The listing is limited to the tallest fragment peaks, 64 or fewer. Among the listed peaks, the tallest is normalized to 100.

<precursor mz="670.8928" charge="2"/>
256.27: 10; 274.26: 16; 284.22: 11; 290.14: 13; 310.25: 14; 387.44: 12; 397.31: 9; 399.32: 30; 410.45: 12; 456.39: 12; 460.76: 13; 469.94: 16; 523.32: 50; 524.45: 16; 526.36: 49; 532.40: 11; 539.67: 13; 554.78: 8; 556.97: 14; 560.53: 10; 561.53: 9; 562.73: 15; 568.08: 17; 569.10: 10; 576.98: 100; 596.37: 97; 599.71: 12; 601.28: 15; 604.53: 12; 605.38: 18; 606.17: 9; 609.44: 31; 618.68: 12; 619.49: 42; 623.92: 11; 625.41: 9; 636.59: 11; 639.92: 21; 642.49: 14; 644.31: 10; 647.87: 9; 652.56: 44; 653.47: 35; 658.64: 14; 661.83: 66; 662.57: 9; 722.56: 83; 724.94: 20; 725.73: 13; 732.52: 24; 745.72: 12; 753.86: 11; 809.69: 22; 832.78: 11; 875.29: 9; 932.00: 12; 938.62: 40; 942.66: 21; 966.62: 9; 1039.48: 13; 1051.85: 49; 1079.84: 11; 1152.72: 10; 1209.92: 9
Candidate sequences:
1) REIPIISELTGL: 0.99
PTMs: none; Mass error: -0.1 ppm; Backbone bonds with an ion: 8 of 11; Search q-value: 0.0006; Protein's organism: Bacillus subtilis; Neutral mass: 1339.771 Da
Peak assignments:
256.27: 10 "none"; 274.26: 16 "none"; 284.22: 11 "none"; 290.14: 13 "y3"; 310.25: 14 "none"; 387.44: 12 "none"; 397.31: 9 "none"; 399.32: 30 "b3"; 410.45: 12 "none"; 456.39: 12 "none"; 460.76: 13 "none"; 469.94: 16 "none"; 523.32: 50 "none"; 524.45: 16 "none"; 526.36: 49 "b9²⁺"; 532.40: 11 "y5"; 539.67: 13 "none"; 554.78: 8 "none"; 556.97: 14 "none"; 560.53: 10 "none"; 561.53: 9 "none"; 562.73: 15 "none"; 568.08: 17 "none"; 569.10: 10 "none"; 576.98: 100 "b10²⁺"; 596.37: 97 "none"; 599.71: 12 "none"; 601.28: 15 "none"; 604.53: 12 "none"; 605.38: 18 "none"; 606.17: 9 "none"; 609.44: 31 "b5"; 618.68: 12 "none"; 619.49: 42 "y6"; 623.92: 11 "none"; 625.41: 9 "none"; 636.59: 11 "none"; 639.92: 21 "none"; 642.49: 14 "none"; 644.31: 10 "none"; 647.87: 9 "none"; 652.56: 44 "none"; 653.47: 35 "none"; 658.64: 14 "none"; 661.83: 66 "precursor-H2O²⁺"; 662.57: 9 "none"; 722.56: 83 "b6"; 724.94: 20 "none"; 725.73: 13 "none"; 732.52: 24 "y7"; 745.72: 12 "none"; 753.86: 11 "none"; 809.69: 22 "b7"; 832.78: 11 "none"; 875.29: 9 "none"; 932.00: 12 "none"; 938.62: 40 "b8"; 942.66: 21 "y9"; 966.62: 9 "none"; 1039.48: 13 "none"; 1051.85: 49 "b9"; 1079.84: 11 "none"; 1152.72: 10 "b10"; 1209.92: 9 "b11"

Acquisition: Taxon: Bacillus subtilis subsp. subtilis str. 168. Sample details: strain: 168 trp+; material: cells (intracellular proteins); extract: Lys-C digest; method: LTQ Orbitrap Elite, CID. Fragmented using CID. Fragment tolerance: 0.5 m/z.